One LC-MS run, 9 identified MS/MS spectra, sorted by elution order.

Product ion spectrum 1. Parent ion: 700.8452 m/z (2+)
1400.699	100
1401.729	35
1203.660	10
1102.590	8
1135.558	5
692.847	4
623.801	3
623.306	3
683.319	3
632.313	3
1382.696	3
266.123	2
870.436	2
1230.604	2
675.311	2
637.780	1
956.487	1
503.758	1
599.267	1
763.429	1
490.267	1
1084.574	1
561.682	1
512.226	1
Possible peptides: {"HQGAHYFTVGQR": "90%"}
Mass error: +0.9 ppm; Intensity explained: 10%; Bonds covered: 3 of 11; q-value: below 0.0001
Interpreted peaks:
1135.558: y10
623.801: y11-NH3++
623.306: y11-H2O++
632.313: y11++
266.123: b2
870.436: y7

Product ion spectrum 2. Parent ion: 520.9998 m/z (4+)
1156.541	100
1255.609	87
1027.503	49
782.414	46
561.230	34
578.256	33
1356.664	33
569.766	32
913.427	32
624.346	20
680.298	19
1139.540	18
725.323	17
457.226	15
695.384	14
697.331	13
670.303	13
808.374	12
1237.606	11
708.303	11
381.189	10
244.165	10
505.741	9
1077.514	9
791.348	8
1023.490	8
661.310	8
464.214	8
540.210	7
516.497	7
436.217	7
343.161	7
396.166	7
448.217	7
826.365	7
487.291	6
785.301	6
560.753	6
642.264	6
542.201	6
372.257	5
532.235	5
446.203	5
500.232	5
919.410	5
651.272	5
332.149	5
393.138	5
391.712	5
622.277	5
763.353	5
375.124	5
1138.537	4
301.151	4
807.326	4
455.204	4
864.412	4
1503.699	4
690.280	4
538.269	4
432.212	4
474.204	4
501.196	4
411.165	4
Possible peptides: {"GKDYNFTVENMSAHDKPK": "99%"}
Mass error: +0.8 ppm; Intensity explained: 74%; Bonds covered: 14 of 17; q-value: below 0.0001
Interpreted peaks:
1156.541: y10
1255.609: y11
1027.503: y9
782.414: y7
561.230: b5-NH3
578.256: b5
1356.664: y12
569.766: y10-H2O++
624.346: y5
725.323: b6
457.226: y8++
695.384: y6
697.331: a6
1237.606: y11-H2O
708.303: b6-NH3
381.189: HDK internal
244.165: y2
505.741: y9-NH3++
464.214: b4
540.210: DYNF internal
516.497: parent-H2O++++
436.217: a4
343.161: VEN internal
826.365: b7
487.291: y4
372.257: y3
532.235: b14+++
446.203: b4-H2O
919.410: b16++
393.138: DYN internal
391.712: y7++
1138.537: y10-H2O
301.151: b3
474.204: VENM internal
411.165: SAHD internal

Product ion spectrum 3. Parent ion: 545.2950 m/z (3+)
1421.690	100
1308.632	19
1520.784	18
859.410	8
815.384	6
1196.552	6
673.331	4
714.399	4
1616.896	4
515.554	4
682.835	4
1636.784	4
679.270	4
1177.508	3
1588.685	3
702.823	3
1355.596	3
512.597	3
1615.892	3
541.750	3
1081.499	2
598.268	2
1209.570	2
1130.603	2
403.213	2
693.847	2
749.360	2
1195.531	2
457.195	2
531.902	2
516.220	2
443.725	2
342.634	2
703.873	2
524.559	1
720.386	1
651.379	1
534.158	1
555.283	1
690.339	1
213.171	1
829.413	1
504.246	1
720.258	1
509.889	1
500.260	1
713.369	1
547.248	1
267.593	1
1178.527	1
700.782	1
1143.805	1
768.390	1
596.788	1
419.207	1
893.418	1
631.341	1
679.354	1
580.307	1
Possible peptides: {"LVLLNSTSKEDSAEK": "90%"}
Mass error: +3.8 ppm; Intensity explained: 56%; Bonds covered: 6 of 14; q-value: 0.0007
Interpreted peaks:
1421.690: y13
1308.632: y12
1520.784: y14
1081.499: y10
598.268: y11++
1195.531: y11
1178.527: y11-NH3
893.418: y8

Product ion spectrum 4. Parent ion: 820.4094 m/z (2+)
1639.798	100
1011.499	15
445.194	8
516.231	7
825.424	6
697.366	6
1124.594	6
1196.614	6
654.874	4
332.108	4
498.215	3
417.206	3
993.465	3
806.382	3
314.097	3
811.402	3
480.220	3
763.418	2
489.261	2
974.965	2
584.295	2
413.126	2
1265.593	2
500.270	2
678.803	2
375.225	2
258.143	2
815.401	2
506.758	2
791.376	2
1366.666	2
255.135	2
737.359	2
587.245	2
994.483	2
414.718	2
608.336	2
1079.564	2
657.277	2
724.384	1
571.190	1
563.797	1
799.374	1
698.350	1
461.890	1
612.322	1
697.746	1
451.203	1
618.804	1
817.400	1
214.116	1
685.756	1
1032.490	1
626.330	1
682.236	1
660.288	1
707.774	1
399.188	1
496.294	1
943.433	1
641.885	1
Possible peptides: {"DSELALWQAHNVEK": "99%"}
Mass error: +2.5 ppm; Intensity explained: 31%; Bonds covered: 9 of 13; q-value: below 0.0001
Interpreted peaks:
1011.499: y8
445.194: b4
516.231: b5
825.424: y7
697.366: y6
1124.594: y9
332.108: b3
498.215: b5-H2O
314.097: b3-H2O
811.402: parent-H2O++
480.220: HNVE internal
489.261: y4
1265.593: b11
375.225: y3
258.143: y2-H2O
815.401: b7
994.483: y8-NH3
451.203: QAHN internal
626.330: y5

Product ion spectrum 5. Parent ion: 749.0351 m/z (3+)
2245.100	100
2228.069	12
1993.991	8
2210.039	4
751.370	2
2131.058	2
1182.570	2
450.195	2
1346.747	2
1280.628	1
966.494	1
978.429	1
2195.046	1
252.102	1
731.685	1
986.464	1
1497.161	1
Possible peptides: {"NHFDNDRPAIVFSELSEVR": "90%"}
Mass error: -3.9 ppm; Intensity explained: 82%; Bonds covered: 5 of 18; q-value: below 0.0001
Interpreted peaks:
2245.100: parent
1993.991: y17
2131.058: y18
450.195: b7++
1346.747: y12
966.494: y8
978.429: b8-H2O
986.464: b17++

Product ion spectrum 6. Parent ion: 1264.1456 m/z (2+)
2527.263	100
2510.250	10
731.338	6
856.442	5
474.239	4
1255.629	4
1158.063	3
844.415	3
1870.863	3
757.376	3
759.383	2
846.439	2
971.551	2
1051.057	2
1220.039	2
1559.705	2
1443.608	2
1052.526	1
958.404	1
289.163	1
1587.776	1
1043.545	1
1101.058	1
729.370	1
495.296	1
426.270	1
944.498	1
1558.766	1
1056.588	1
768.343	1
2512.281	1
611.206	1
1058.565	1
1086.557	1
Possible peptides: {"NVIVSDEVLDGENSIVIEQANNR": "90%"}
Mass error: +8.1 ppm; Intensity explained: 76%; Bonds covered: 10 of 22; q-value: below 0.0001
Interpreted peaks:
2527.263: parent
731.338: y6
856.442: b8
474.239: y4
1255.629: parent-NH3++
844.415: y7
757.376: b7
289.163: y2
1101.058: y20++
495.296: b5-H2O
426.270: b4
1558.766: y14
1056.588: y9

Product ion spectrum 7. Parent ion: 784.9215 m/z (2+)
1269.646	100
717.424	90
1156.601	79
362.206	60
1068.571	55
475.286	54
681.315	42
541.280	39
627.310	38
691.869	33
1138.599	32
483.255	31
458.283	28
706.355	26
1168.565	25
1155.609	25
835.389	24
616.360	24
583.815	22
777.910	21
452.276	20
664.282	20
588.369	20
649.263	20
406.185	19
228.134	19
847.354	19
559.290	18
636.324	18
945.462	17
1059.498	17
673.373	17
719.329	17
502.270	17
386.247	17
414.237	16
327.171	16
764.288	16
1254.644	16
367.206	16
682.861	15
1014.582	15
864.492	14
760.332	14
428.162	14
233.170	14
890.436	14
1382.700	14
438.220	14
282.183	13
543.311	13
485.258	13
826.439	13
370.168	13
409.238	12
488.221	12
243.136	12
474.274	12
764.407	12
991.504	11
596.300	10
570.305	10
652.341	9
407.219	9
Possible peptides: {"VSINSGFFEILNTK": "99%"}
Mass error: +2.4 ppm; Intensity explained: 39%; Bonds covered: 9 of 13; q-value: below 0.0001
Interpreted peaks:
1269.646: y11
717.424: y6
362.206: y3
1068.571: y9
475.286: y4
691.869: y12++
1138.599: y10-NH3
483.255: b5-H2O
1155.609: y10
835.389: b8-NH3
588.369: y5
414.237: b4
682.861: y12-H2O++
864.492: y7
282.183: b3-H2O

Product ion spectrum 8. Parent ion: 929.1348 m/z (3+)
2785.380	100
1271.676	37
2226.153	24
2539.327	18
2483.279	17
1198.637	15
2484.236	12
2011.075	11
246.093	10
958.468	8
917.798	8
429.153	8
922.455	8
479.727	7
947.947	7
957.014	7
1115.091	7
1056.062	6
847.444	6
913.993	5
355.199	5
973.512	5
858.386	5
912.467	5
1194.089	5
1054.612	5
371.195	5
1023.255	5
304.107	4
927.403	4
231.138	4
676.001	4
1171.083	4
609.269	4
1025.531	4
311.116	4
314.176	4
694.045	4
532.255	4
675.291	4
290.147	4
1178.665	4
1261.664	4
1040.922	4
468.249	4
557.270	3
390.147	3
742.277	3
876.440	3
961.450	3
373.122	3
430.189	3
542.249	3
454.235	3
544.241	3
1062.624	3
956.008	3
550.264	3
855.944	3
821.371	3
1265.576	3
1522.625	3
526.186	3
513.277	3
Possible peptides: {"NMGSGLDTVSIQEVLLGLHAGYEPER": "90%"}
Mass error: +2.6 ppm; Intensity explained: 26%; Bonds covered: 9 of 25; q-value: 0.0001
Interpreted peaks:
2226.153: y20
2483.279: y23
1198.637: y22++
246.093: b2
429.153: b5-H2O
479.727: y8++
1056.062: y19++
847.444: y15-NH3++
858.386: b9-NH3
371.195: IQE internal
675.291: b7
1261.664: y24-H2O++
390.147: b4
373.122: b4-NH3
542.249: b6-H2O
956.008: y17++
855.944: y15++
821.371: y7

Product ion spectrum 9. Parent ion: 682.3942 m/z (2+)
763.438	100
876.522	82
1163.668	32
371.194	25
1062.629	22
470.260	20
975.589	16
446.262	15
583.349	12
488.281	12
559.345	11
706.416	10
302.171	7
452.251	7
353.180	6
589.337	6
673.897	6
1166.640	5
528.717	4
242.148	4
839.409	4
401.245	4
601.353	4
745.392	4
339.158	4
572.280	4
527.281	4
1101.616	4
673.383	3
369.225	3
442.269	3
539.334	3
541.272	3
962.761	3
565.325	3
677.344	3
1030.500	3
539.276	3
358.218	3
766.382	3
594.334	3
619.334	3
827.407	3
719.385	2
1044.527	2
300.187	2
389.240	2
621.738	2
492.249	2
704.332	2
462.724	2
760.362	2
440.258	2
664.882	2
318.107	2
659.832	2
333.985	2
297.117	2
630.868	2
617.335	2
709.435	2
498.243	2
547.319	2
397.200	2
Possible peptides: {"SITSVIGFLGEIK": "99%"}
Mass error: -1.5 ppm; Intensity explained: 69%; Bonds covered: 9 of 12; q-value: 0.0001
Interpreted peaks:
763.438: y7
876.522: y8
1163.668: y11
371.194: b4-H2O
1062.629: y10
470.260: b5-H2O
975.589: y9
446.262: y4
583.349: b6-H2O
559.345: y5
706.416: y6
302.171: b3
601.353: b6
673.383: parent-H2O++
389.240: y3

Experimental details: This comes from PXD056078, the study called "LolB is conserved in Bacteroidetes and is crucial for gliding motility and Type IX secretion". The sample derives from Flavobacterium johnsoniae. Enzymatic digestion was performed using trypsin. Spectra were acquired on timsTOF Pro.